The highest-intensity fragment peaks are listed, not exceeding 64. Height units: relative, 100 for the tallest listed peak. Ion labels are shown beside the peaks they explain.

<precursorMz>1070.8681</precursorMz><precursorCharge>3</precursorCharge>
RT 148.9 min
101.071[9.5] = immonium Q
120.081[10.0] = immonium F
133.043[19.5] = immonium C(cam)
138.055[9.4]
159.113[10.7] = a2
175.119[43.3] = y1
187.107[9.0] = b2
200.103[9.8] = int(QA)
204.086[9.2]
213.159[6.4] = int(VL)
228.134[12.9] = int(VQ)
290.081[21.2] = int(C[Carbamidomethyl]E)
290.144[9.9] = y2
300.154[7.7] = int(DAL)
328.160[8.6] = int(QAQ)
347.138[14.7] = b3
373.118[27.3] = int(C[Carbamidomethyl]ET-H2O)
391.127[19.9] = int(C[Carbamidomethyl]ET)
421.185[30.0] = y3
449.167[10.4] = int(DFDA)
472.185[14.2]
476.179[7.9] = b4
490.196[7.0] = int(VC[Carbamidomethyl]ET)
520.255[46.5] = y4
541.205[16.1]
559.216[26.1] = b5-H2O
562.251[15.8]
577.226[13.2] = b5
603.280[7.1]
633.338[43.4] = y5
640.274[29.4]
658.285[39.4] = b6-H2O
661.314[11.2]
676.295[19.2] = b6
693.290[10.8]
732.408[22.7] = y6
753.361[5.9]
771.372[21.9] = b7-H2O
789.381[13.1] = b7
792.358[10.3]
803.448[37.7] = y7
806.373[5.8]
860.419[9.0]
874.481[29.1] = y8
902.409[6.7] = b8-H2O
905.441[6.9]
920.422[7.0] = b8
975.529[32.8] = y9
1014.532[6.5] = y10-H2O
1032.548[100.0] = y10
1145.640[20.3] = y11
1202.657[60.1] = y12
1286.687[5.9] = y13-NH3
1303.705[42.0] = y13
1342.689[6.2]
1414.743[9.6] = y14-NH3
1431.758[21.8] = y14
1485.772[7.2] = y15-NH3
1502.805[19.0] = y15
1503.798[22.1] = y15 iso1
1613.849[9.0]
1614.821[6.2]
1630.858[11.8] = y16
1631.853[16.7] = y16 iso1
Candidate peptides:
- SVC[Carbamidomethyl]ETVLMDFDALVQAQTGLGTAAVIVMDR (secure, 99%)
Modified residues: carbamidomethylation on C3
Elemental formula: C137H228N36O46S3
Calculated mass: 3209.5771 Da
Intensity explained: 85%
Source protein: NADH dehydrogenase [ubiquinone] flavoprotein 1, mitochondrial (Ndufv1, Q91YT0)
Location: 330-359
Measured neutral mass: 3209.582 Da

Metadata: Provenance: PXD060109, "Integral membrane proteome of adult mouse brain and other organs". Sample organism: Mus musculus. Sample details: genotype: wild type; material: kidney; extract: integral membrane fraction (carbonate-extracted); time: adult. The proteins underwent trypsin digestion.